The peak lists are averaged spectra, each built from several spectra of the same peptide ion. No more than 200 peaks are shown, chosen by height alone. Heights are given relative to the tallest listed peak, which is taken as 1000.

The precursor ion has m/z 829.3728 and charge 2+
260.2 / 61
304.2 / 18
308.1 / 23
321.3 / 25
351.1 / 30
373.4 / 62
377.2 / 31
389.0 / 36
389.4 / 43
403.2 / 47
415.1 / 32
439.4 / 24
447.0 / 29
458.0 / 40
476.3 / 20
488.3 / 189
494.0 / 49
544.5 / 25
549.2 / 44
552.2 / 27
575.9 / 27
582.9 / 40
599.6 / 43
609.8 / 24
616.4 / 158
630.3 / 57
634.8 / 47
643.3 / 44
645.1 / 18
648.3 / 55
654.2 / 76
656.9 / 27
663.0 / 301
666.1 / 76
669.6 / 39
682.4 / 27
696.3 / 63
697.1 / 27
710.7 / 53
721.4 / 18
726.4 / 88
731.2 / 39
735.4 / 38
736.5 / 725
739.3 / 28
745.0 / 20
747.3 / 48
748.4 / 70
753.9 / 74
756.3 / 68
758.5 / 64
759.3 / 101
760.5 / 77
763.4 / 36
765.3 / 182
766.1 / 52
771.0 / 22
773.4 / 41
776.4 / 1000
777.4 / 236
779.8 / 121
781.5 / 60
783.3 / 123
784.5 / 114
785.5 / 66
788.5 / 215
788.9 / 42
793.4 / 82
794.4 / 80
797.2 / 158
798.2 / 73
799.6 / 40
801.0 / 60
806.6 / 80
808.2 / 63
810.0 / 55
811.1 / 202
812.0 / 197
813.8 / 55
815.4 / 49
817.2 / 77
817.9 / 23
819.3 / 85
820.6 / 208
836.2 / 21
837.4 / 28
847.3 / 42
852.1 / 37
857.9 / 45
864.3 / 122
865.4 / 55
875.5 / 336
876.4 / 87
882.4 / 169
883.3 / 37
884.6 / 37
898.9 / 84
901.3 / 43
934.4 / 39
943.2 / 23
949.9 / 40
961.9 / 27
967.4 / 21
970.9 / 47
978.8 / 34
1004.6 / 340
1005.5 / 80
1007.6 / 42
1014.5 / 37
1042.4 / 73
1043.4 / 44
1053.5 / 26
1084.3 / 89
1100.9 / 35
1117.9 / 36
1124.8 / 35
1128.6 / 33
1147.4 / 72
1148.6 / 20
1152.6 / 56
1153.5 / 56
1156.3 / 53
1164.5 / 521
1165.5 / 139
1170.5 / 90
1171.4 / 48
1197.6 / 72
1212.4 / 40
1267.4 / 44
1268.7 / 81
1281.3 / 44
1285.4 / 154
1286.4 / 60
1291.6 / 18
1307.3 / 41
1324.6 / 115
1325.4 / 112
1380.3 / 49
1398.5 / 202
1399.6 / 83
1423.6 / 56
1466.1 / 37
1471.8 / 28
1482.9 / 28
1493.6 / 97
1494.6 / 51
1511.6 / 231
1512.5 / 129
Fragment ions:
- y_2 +IK, 260.2
- y_3 +I, 373.4
- y_4 +D, 488.3
- y_5 +Q, 616.4
- y_6 +C(+57.02), 776.4
- y_7 +V, 875.5
- y_8 +E, 1004.6
- y_9 +C(+57.02), 1164.5
- y_10 +C(+57.02), 1324.6
- y_10++, 663.0
- y_11++ +F, 736.5
- y_12++ +S, 779.8
- b_5, 654.2
- b_6 +E, 783.3
- b_7 +V, 882.4
- b_8 +C(+57.02), 1042.4
- b_9 +Q, 1170.5
- b_10 +D, 1285.4
- b_11 +I, 1398.5
- b_12 +I, 1511.6
- y_6-NH3, 759.3
- b_4-H2O, 476.3
- b_6-H2O, 765.3
- b_7-H2O, 864.3
- b_9-NH3, 1153.5
- b_10-H2O, 1267.4
- b_12-H2O, 1493.6
- parent-H2O++, 820.6
- y_6 isotope, 777.4
- b_7-H2O isotope, 865.4
- y_7 isotope, 876.4
- b_7 isotope, 883.3
- y_8 isotope, 1005.5
- b_8 isotope, 1043.4
- y_9 isotope, 1165.5
- b_9 isotope, 1171.4
- b_10 isotope, 1286.4
- y_10 isotope, 1325.4
- b_11 isotope, 1399.6
- b_12 isotope, 1512.5
Proposed sequence: VSFC(+57.02)C(+57.02)EVC(+57.02)QDIIK
Est. probability: 99%
Close rivals: none found
Protein match: UPF0743 protein C215.06c (SPBC215.06c, O94311) | Protein positions: 2-14 | Species: Schizosaccharomyces pombe

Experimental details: The sample comes from Schizosaccharomyces pombe. The experiment used CID for fragmentation. Expect fragment mass errors of up to 0.5 m/z.